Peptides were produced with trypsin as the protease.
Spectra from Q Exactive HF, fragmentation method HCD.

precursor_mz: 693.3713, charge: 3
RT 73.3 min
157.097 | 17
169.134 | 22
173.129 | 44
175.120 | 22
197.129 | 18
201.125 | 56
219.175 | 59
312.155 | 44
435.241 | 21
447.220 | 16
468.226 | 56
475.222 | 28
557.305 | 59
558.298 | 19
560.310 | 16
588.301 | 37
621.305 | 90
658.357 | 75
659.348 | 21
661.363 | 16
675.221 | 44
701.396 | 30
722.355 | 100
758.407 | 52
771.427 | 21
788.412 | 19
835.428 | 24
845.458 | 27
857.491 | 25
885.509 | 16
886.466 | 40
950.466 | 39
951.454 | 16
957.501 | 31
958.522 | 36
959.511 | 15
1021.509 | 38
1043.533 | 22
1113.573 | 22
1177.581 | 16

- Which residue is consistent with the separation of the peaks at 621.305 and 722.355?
  The step is 101.050; threonine (T) has residue mass 101.048 and matches it.

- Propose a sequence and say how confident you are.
  1. VTPVDYLLGVADLTGELM(ox)R (very high, 99%)

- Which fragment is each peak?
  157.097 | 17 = ?
169.134 | 22 = ?
173.129 | 44 = a2
175.120 | 22 = y1
197.129 | 18 = ?
201.125 | 56 = b2
219.175 | 59 = ?
312.155 | 44 = internal PVD
435.241 | 21 = y3
447.220 | 16 = ?
468.226 | 56 = ?
475.222 | 28 = internal PVDY
557.305 | 59 = y5-CH4SO
558.298 | 19 = ?
560.310 | 16 = ?
588.301 | 37 = internal PVDYL
621.305 | 90 = y5
658.357 | 75 = y6-CH4SO
659.348 | 21 = ?
661.363 | 16 = ?
675.221 | 44 = ?
701.396 | 30 = ?
722.355 | 100 = y6
758.407 | 52 = ?
771.427 | 21 = ?
788.412 | 19 = b7
835.428 | 24 = y7
845.458 | 27 = ?
857.491 | 25 = ?
885.509 | 16 = ?
886.466 | 40 = y8-CH4SO
950.466 | 39 = y8
951.454 | 16 = ?
957.501 | 31 = y9-CH4SO
958.522 | 36 = b9
959.511 | 15 = ?
1021.509 | 38 = y9
1043.533 | 22 = ?
1113.573 | 22 = ?
1177.581 | 16 = y11

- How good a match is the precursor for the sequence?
  Computed m/z 693.3661, giving +7.5 ppm error.